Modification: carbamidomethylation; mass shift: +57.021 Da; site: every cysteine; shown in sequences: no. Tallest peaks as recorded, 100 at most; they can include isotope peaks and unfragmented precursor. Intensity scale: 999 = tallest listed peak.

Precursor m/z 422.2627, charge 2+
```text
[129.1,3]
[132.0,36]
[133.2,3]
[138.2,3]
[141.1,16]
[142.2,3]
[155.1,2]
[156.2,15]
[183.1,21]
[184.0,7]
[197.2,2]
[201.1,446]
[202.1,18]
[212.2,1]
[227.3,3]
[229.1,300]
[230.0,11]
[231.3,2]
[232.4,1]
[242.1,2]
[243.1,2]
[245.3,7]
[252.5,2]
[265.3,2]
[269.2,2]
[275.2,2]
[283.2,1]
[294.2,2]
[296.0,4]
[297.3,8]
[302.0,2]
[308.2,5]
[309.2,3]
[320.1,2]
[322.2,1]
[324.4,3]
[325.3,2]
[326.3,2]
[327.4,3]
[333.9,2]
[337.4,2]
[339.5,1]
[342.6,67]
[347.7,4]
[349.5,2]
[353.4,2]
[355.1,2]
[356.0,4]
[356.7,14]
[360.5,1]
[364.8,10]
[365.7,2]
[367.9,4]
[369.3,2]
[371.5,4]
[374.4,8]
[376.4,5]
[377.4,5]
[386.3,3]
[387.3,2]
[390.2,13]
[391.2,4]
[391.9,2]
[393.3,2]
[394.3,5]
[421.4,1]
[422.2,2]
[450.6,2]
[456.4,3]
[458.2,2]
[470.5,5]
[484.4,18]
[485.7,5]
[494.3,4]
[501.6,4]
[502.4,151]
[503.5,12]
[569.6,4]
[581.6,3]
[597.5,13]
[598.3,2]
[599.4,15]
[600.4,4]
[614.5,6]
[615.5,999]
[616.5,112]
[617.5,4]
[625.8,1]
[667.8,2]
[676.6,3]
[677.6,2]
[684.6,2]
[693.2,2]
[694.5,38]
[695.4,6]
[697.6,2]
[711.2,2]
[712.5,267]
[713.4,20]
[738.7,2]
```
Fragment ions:
  132.0 y1
  201.1 a2
  229.1 b2
  502.4 y4
  503.5 y4 M+1
  615.5 y5
  616.5 y5 M+1
  694.5 b6-H2O
  695.4 b6-H2O M+1
  712.5 b6
  713.4 b6 M+1
Matches:
1. DILKELI, tentative
2. DLIKELI, doubtful
The I/L forms fit the peaks equally well.

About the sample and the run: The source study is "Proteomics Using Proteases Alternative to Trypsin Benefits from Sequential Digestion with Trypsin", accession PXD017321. Taxonomy: Schizosaccharomyces pombe OY26. Sample details: strain: oy26; material: whole cell lysate; extract: in-gel digest with AspN. The enzyme used for digestion was Asp-N. Acquisition: CID on LTQ Orbitrap Elite. Fragment m/z values are accurate only to about 0.5.